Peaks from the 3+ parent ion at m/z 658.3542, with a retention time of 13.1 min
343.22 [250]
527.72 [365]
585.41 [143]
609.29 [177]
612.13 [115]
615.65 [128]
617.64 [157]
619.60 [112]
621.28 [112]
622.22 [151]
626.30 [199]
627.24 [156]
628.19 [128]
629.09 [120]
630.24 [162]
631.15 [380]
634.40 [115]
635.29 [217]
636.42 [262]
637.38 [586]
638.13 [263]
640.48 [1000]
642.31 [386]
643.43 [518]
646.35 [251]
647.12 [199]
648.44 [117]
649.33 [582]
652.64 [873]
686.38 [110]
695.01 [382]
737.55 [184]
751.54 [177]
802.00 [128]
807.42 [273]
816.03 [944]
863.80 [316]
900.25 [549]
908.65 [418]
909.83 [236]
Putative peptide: (tmt)-GRLSTQSNSNNIEPAR (weak, 50%)
Ions assigned: 343.22 [y(3)]; 585.41 [y(5)]; 615.65 [y(11)(2+)]; 626.30 [b(4)-17]; 638.13 [b(10)(2+)]; 643.43 [b(4)]; 652.64 [p-18(3+)]; 695.01 [b(11)(2+)]; 751.54 [b(12)(2+)]; 816.03 [b(13)(2+)]; 900.25 [b(15)(2+)]

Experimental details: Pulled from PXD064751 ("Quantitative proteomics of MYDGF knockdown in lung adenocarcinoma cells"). The specimen is from Homo sapiens. Proteolysis was carried out with trypsin. Fragmentation by CID; spectra measured on Orbitrap Fusion Lumos. Fragments were measured at unit resolution, so match them within 0.5 m/z.